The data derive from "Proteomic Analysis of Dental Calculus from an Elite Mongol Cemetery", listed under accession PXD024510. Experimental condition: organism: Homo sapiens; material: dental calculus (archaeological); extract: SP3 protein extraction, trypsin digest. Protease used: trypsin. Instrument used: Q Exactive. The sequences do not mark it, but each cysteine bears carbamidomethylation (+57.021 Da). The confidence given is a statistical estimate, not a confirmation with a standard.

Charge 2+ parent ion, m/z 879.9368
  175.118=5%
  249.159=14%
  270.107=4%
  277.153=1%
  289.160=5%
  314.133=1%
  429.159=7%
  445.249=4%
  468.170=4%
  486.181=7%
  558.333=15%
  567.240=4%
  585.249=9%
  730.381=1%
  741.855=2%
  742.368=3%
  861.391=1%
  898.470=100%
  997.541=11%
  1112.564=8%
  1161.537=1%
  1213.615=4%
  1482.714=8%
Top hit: YIGPDTDVPAGDIGVGGR
Conf.: 99%
Elemental formula: C76H119N21O27
Calculated monoisotopic mass: 1757.8584 Da
Mass error: +0.4 ppm
Explained intensity: 87%
Bond coverage: 10 of 17
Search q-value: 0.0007
Order not fixed by the main ion series: Y1-I2, G3-D5, P9-A10, G11-D12, G14-V15
Annotated peaks:
- 175.118: y1
- 289.160: y3
- 445.249: y5
- 558.333: y6
- 730.381: y8
- 898.470: y10
- 997.541: y11
- 1112.564: y12
- 1213.615: y13
- 1482.714: y16
- 741.855: y16²⁺
- 277.153: b2
- 861.391: b8
- 249.159: a2
- 270.107: internal GPD
- 314.133: internal PDT
- 429.159: internal PDTD